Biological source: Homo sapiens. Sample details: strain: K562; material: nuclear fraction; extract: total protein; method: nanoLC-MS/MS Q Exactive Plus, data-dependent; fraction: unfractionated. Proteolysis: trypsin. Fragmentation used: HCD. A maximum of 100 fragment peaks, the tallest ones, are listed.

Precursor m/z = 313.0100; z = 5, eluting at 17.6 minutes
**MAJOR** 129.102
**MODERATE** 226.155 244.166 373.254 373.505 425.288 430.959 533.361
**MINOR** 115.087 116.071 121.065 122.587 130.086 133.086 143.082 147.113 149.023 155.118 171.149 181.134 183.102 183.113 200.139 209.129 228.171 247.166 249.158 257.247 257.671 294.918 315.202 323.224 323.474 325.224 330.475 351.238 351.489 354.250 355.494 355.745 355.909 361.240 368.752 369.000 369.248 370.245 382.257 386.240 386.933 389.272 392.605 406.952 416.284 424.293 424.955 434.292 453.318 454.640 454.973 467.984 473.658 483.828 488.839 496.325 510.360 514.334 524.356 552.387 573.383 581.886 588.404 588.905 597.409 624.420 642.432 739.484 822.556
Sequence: AAKPKVVKPKKAAPK, probability 0.90
Precursor mass error: -6.6 ppm
Matched intensity: 70%
Bonds covered: 13 of 14
From protein: Histone H1.2 (H1-2, P16403)
Residues: 197-211
Taxon: Homo sapiens
Stretches of unproven order: none
Fragment matches:
147.113  y1 +K
244.166  y2 +P
122.587  y2²⁺
315.202  y3 +A
386.240  y4 +A
514.334  y5 +K
257.671  y5²⁺
642.432  y6 +K
739.484  y7 +P
370.245  y7²⁺
247.166  y7³⁺
434.292  y8²⁺ +K
483.828  y9²⁺ +V
533.361  y10²⁺ +V
355.909  y10³⁺
597.409  y11²⁺ +K
430.959  y12³⁺ +P
473.658  y13³⁺ +K
143.082  b2 +AA
496.325  b5 +KPK
822.556  b8 +VVK
524.356  b10²⁺ +PK
588.404  b11²⁺ +K
392.605  b11³⁺
416.284  b12³⁺ +A
129.102  y1-H2O
130.086  y1-NH3
226.155  y2-H2O
249.158  y5-NH3²⁺
115.087  a2
325.224  internal-PKV
354.250  internal-KPK
424.293  internal-PKVV
425.288  internal-AKPK
453.318  internal-KPKV
552.387  internal-PKVVK
588.905  b11²⁺ 13C